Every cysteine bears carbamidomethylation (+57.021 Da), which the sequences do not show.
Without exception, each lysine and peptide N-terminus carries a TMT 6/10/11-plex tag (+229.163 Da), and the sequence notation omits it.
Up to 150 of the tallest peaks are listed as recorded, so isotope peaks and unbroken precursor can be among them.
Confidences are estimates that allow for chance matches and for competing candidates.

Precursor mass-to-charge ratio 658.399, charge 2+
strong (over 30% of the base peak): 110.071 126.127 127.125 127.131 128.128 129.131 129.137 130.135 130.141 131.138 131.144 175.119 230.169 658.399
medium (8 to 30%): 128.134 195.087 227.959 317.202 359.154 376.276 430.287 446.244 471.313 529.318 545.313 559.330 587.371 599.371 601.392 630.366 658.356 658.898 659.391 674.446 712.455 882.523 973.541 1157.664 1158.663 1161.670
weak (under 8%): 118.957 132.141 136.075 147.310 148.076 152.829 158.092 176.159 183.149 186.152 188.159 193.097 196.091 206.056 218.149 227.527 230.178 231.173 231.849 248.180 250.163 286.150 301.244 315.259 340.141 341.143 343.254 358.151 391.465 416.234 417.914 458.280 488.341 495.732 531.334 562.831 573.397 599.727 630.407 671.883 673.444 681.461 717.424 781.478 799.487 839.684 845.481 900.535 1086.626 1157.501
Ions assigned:
y1 175.119
y6 717.424
y7 845.481
y8 973.541
b1 343.254
b2 471.313
b3 599.371
b4 712.455
b5 799.487
b6 900.535
y1-NH3 158.092
y2-NH3 286.150
b5-H2O 781.478
b6-H2O 882.523
a1 315.259
precursor++ 658.399
whole tag 230.169
tag reporter 126.127
tag reporter 127.125
tag reporter 127.131
tag reporter 128.128
tag reporter 128.134
tag reporter 129.131
tag reporter 129.137
tag reporter 130.135
tag reporter 130.141
tag reporter 131.138
tag reporter 131.144
tag reporter isotope 132.141
whole tag isotope 231.173
precursor++ isotope 658.898
Possible peptides:
  LQQLSTIQR (prob. 99%)
Modifications: only the fixed ones; Calculated monoisotopic mass: 1314.7822 Da; Bonds covered: 7 of 8; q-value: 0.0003; Neutral mass: 1314.783 Da; Order not shown by the fragments: I7-Q8

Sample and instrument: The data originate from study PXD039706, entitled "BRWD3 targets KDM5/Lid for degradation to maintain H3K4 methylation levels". The analysed material came from Drosophila melanogaster. Enzymatic digestion was performed using trypsin. Spectra from Orbitrap Fusion, fragmentation method HCD.